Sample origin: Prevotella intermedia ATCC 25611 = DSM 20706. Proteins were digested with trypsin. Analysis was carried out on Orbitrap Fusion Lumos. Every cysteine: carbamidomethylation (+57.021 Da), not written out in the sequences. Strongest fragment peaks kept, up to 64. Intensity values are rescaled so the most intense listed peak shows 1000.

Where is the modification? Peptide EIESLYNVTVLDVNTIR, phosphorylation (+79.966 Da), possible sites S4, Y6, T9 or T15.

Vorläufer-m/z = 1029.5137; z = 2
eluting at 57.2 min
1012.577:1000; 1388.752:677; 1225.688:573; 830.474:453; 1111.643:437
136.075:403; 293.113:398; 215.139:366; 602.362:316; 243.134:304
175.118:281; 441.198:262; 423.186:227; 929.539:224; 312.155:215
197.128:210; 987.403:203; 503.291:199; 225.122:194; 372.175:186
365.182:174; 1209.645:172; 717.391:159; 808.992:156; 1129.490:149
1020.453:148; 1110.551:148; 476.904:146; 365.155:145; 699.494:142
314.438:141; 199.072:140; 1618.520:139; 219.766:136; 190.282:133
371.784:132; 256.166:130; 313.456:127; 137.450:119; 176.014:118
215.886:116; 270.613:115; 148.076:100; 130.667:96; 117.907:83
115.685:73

Modified at T9: EIESLYNVT[+79.9663]VLDVNTIR. T9 accounts for y9 at 1110.551 and y10 at 1209.645, which Y6 cannot do. The modification must be on T9, not on S4, to fit y9 at 1110.551 and y10 at 1209.645. y5 at 602.362, y7 at 830.474 and y8 at 929.539 will fit T9 but will not fit T15.

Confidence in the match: 99%
Ion assignments: y1 (175.118), y4 (503.291), y5 (602.362), y6 (717.391), y7 (830.474), y8 (929.539), y9 (1110.551), y10 (1209.645), b2 (243.134), b3 (372.175), b9 (1129.490), y9-H3PO4 (1012.577), y10-H3PO4 (1111.643), y11-H3PO4 (1225.688), y12-H3PO4 (1388.752), b2-H2O (225.122), b4-H2O (441.198), a2 (215.139), Imm-Y (136.075)